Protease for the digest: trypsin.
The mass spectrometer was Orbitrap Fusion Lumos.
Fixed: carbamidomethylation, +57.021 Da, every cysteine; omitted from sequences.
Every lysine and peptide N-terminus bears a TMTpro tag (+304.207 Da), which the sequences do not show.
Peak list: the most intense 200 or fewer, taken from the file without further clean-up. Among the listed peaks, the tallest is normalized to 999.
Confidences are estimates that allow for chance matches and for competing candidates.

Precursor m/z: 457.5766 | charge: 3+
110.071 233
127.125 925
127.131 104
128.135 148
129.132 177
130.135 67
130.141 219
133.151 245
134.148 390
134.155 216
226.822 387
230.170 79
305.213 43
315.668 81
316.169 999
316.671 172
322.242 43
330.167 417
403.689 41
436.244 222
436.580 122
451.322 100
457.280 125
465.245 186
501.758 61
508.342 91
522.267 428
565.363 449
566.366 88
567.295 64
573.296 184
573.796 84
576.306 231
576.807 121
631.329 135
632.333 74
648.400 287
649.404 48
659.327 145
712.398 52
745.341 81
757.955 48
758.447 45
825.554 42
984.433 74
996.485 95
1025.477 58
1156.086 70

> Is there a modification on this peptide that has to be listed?
Yes. The peptide carries the following: oxidation on M4.

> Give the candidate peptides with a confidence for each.
CGHM(ox)GGK
Probability correct: 99%
Not ruled out: none

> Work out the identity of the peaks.
* 451.322 = y1
* 508.342 = y2
* 565.363 = y3
* 712.398 = y4
* 465.245 = b1
* 522.267 = b2
* 659.327 = b3
* 330.167 = b3++
* 403.689 = b4++
* 648.400 = y4-CH4SO
* 631.329 = a3
* 436.244 = precursor-CH4SO+++
* 110.071 = imm H
* 305.213 = intact tag
* 127.125 = tag reporter
* 127.131 = tag reporter
* 128.135 = tag reporter
* 129.132 = tag reporter
* 130.135 = tag reporter
* 130.141 = tag reporter
* 133.151 = tag reporter
* 134.148 = tag reporter
* 134.155 = tag reporter
* 436.580 = precursor-CH4SO+++ isotope
* 566.366 = y3 isotope
* 632.333 = a3 isotope
* 649.404 = y4-CH4SO isotope

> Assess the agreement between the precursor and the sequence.
Against the calculated m/z of 457.5770, the error is -0.9 ppm.

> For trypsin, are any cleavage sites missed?
No, none.